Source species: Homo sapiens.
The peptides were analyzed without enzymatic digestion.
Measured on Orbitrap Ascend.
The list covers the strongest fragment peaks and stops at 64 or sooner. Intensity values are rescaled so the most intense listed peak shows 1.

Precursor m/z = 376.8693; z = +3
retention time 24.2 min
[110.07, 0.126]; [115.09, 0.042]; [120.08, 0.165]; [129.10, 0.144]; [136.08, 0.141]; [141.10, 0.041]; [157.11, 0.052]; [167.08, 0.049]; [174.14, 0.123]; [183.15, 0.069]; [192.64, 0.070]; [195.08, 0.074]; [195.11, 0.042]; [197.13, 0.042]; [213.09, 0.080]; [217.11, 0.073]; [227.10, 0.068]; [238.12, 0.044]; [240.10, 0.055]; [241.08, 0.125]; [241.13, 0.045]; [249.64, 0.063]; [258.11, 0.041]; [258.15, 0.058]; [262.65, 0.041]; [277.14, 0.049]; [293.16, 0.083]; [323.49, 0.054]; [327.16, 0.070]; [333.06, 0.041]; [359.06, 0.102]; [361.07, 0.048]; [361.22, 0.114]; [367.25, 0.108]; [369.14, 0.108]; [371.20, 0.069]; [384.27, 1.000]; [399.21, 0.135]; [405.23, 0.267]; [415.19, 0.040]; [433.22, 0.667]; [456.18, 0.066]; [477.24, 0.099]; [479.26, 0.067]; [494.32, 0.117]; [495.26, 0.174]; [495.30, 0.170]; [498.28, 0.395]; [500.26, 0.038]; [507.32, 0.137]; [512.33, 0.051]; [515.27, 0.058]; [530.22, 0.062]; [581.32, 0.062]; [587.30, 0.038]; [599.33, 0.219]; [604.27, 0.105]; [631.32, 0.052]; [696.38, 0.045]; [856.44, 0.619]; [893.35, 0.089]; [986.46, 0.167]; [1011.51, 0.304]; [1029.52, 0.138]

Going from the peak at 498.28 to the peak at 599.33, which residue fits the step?
The residue mass of threonine (T) is 101.05, which matches the gap of 101.05.

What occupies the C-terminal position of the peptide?
That is valine (V).

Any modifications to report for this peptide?
No reportable modification.

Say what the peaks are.
y(3) (361.22); y(4) (498.28); y(4)²⁺ (249.64); y(5) (599.33); y(6) (696.38); b(3) (433.22); b(5) (631.32); b(8) (1011.51); y(4)-NH3²⁺ (241.13); y(5)-H2O (581.32); a(3) (405.23); H immonium (110.07); F immonium (120.08)

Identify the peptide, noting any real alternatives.
REFPTHRSV, 99%